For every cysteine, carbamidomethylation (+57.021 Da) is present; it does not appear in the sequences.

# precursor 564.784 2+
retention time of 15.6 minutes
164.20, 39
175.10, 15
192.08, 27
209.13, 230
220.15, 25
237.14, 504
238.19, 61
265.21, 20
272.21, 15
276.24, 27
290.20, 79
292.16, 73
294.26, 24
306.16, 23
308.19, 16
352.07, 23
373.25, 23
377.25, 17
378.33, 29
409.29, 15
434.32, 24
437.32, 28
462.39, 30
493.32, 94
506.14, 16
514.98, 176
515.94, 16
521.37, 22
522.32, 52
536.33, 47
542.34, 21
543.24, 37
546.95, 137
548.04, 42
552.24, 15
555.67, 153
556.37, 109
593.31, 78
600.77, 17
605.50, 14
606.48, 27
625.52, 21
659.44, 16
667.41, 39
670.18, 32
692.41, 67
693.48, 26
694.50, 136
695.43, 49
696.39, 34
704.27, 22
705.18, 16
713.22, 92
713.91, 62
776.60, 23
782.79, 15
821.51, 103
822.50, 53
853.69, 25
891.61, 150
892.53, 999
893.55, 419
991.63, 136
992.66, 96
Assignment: HVAEVMWTR (0.99)
Chemical formula: C50H77N15O13S
Cleavages seen: 7 of 8
From protein: Uncharacterized protein (Tb07.22O10.790, Q57XL2)
Residues: 254-262
Precursor neutral mass: 1127.553 Da
Order taken from the database: T8-R9
Fragment annotation: {"209.13": "a2", "237.14": "b2", "276.24": "y2", "290.20": "b3-H2O", "308.19": "b3", "437.32": "b4", "462.39": "y3", "536.33": "b5", "555.67": "precursor-H2O 2+", "593.31": "y4", "667.41": "b6", "692.41": "y5", "693.48": "y5 isotope", "821.51": "y6", "822.50": "y6 isotope", "892.53": "y7", "893.55": "y7 isotope", "991.63": "y8", "992.66": "y8 isotope"}

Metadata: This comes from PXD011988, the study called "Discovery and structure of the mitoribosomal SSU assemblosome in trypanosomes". Species sampled: Trypanosoma brucei brucei TREU927. Reduction (TCEP), alkylation (iodoacetamide), Lys-C and trypsin digestion, Sep-Pak tC18 cleanup; LC-MS/MS on LTQ Orbitrap Elite, 120,000 resolution MS1, ion trap fragmentation. Recorded for this sample: strain: TREU927; material: affinity-purified mitoribosomal small subunit assembly intermediate. The digesting enzyme was trypsin. The mass spectrometer used for acquisition was LTQ Orbitrap Elite. Fragment masses are of low resolution, good to about 0.5 m/z.